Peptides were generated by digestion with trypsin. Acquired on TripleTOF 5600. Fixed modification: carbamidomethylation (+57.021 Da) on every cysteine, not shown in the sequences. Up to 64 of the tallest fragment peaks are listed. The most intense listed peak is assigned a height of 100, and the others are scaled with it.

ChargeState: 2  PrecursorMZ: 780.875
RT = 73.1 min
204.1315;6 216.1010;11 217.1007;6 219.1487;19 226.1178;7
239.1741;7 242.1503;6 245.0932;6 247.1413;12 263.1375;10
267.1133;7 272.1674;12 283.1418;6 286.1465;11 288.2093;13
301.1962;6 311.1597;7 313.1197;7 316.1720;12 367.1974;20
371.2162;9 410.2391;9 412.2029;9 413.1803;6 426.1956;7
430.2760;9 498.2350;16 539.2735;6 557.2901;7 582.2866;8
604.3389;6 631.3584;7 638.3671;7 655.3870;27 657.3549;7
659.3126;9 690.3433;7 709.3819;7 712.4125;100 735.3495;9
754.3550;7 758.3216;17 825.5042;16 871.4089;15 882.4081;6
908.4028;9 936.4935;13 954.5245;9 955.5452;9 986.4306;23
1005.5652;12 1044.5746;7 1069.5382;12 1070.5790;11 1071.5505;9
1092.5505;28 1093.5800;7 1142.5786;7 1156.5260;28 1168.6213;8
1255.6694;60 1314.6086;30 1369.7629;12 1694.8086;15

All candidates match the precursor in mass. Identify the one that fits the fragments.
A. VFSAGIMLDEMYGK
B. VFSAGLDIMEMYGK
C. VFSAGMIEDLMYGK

Option B.

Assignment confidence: very high, 99%
Peaks accounted for:
mz,ion
204.1315,y2
219.1487,a2
242.1503,internal AGL
247.1413,b2
367.1974,y3
498.2350,y4
690.3433,b7
758.3216,y6
871.4089,y7
986.4306,y8
1156.5260,y10
1314.6086,y12